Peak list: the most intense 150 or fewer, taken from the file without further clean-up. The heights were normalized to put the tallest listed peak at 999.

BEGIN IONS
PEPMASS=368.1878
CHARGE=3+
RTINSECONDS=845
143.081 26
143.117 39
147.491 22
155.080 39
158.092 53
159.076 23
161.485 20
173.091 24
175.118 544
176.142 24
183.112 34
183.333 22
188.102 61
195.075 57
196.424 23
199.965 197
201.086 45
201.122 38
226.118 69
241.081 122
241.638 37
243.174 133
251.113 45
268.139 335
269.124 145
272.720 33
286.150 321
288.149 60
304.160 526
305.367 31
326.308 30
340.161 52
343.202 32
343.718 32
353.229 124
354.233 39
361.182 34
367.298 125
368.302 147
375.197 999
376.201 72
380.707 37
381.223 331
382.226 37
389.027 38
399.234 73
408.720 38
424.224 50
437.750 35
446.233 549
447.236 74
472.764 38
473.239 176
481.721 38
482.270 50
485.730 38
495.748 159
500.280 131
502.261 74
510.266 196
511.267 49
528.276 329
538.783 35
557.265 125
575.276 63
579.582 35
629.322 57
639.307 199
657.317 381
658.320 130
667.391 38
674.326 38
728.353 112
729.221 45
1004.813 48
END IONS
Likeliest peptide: Q(deam)RLQ(deam)EAAER
Assignment confidence: high
Next best: none
PTMs: deamidation on Q1 and deamidation on Q4; Molecular formula: C44H75N15O18; Calculated mass: 1101.5415 Da; Error: +0.1 ppm; Matched intensity: 69%; Bonds covered: 7 of 8; Neutral mass: 1101.542 Da
Marked peaks: 175.12: y(1) | 304.16: y(2) | 375.20: y(3) | 188.10: y(3)²⁺ | 446.23: y(4) | 575.28: y(5) | 286.15: b(2) | 399.23: b(3) | 528.28: b(4) | 657.32: b(5) | 728.35: b(6) | 158.09: y(1)-NH3 | 557.27: y(5)-H2O | 268.14: b(2)-H2O | 269.12: b(2)-NH3 | 381.22: b(3)-H2O | 510.27: b(4)-H2O | 639.31: b(5)-H2O | 500.28: a(4) | 629.32: a(5) | 143.08: internal AA | 173.09: internal EA-CO | 201.09: internal EA | 376.20: y(3) 13C | 382.23: b(3)-H2O 13C | 447.24: y(4) 13C | 511.27: b(4)-H2O 13C | 658.32: b(5) 13C

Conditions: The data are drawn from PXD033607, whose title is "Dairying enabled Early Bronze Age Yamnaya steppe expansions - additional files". The digest was prepared with trypsin. These are HCD spectra acquired on Q Exactive HF.